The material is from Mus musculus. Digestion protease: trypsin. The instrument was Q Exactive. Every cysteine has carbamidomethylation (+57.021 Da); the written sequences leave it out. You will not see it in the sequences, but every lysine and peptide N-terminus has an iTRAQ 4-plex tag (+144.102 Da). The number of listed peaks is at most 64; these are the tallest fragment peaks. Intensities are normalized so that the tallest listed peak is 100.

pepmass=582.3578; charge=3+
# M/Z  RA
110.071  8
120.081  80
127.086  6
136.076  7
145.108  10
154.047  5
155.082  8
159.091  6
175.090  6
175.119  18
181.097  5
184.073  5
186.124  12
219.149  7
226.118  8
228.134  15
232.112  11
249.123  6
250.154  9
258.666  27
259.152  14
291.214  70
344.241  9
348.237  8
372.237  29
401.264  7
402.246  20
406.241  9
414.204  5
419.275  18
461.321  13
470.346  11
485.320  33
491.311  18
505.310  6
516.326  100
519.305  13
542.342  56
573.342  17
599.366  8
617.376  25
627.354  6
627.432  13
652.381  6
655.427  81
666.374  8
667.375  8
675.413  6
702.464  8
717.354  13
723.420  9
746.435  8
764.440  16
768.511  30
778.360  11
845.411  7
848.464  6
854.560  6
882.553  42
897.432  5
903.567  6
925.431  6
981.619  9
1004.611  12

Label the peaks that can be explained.
y3 516.326, b5 655.427, imm(F) 120.081, y1 291.214, b4 542.342, b7 882.553, b3 485.320, b6 768.511, b2 372.237, y3++ 258.666, y4 617.376, y2-NH3 402.246, y2 419.275, y5 764.440, int LN 228.134, b1 259.152, a5 627.432, whole tag 145.108, b8 981.619, a2 344.241, y3-NH3++ 250.154, int PQ 226.118, y5-H2O 746.435, y4-H2O 599.366, y2-H2O 401.264, a7 854.560, int FT 249.123

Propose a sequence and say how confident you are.
NIIGLLNVFTPQK (firm)

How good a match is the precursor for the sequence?
Calculated m/z 582.3570 implies an error of +1.4 ppm.